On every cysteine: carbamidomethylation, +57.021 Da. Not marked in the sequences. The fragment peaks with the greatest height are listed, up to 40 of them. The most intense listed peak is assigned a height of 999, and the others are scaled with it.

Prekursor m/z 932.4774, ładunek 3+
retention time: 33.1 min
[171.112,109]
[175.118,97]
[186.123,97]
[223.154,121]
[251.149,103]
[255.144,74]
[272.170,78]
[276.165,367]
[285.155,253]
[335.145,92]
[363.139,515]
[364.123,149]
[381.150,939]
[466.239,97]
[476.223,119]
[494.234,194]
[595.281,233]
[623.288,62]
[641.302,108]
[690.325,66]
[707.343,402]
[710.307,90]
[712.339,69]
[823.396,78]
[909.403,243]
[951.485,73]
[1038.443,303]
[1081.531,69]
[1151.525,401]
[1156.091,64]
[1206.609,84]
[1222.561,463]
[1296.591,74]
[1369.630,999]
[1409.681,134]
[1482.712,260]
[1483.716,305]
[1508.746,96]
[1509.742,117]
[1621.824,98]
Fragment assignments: 171.112 b2; 175.118 y1; 276.165 y2; 285.155 b3; 595.281 y5; 710.307 y6; 823.396 y7; 951.485 y8; 1156.091 y21++; 1206.609 y22++; 1296.591 y11; 1409.681 y12; 1508.746 y13; 1509.742 y13 iso1; 1621.824 y14
Sequence: GLNVTASASVHHLVLTDEKLDGFDTR
Assignment confidence: confident, 99%
Mods: none | Precursor mass error: -5.2 ppm | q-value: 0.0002 | Measured neutral mass: 2794.410 Da | Order not shown by the fragments: G1-L2, A6-H12, T16-E18, G22-D24

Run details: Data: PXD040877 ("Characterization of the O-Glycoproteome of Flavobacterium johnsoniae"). Sample organism: Flavobacterium johnsoniae UW101. Recorded for this sample: strain: UW101; material: soluble fraction; extract: SDS-PAGE gel bands, trypsin digest. Protein digestion was performed with trypsin. The instrument in this experiment was Orbitrap Fusion Lumos.